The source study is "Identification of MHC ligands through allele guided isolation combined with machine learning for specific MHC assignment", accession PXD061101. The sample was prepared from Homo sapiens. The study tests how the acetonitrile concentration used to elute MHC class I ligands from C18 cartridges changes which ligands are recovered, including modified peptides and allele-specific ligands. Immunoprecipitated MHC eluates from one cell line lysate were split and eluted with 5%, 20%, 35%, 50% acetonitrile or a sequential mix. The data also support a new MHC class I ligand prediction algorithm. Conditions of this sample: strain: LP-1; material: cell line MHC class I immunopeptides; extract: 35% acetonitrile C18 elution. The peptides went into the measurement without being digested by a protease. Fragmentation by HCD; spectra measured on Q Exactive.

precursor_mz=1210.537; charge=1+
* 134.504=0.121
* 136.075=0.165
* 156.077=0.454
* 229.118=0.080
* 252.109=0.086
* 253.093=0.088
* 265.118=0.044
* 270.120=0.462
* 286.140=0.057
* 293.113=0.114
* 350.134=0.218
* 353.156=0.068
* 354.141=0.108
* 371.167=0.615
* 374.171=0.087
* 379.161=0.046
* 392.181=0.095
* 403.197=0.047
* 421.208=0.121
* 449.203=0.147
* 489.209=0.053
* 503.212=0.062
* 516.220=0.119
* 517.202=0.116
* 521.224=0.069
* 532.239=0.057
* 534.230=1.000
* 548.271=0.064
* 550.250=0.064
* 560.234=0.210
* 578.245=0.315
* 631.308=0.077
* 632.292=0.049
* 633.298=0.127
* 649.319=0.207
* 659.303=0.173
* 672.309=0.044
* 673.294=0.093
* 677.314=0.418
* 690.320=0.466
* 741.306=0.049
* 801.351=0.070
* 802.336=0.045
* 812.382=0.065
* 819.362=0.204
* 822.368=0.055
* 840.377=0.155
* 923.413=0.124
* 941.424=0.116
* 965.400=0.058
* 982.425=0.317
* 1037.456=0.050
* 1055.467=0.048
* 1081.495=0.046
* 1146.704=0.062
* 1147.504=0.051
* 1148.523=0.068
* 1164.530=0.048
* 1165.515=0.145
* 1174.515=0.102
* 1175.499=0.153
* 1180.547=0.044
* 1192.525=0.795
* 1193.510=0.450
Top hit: EVYEGVYTNH, 99%
Formula: C54H75N13O19 | Theoretical neutral mass: 1209.5302 Da | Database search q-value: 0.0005 | Organism: Homo sapiens | Neutral mass: 1209.530 Da | Residues whose order the peaks leave open: none
Peaks accounted for:
- 136.075: imm(Y)
- 156.077: y1
- 229.118: b2
- 252.109: y2-H2O
- 265.118: internal-YT
- 270.120: y2
- 286.140: internal-EGV
- 293.113: internal-YE
- 350.134: internal-YEG
- 353.156: y3-H2O
- 371.167: y3
- 379.161: internal-YTN
- 392.181: b3
- 421.208: internal-GVYT
- 449.203: internal-VYEG
- 516.220: y4-H2O
- 521.224: b4
- 534.230: y4
- 550.250: a5
- 560.234: b5-H2O
- 578.245: b5
- 633.298: y5
- 649.319: a6
- 659.303: b6-H2O
- 672.309: y6-H2O
- 673.294: y6-NH3
- 677.314: b6
- 690.320: y6
- 801.351: y7-H2O
- 802.336: y7-NH3
- 812.382: a7
- 819.362: y7
- 822.368: b7-H2O
- 840.377: b7
- 923.413: b8-H2O
- 941.424: b8
- 965.400: y8-NH3
- 982.425: y8
- 1037.456: b9-H2O
- 1055.467: b9
- 1081.495: y9
- 1192.525: p-H2O
- 1193.510: p-NH3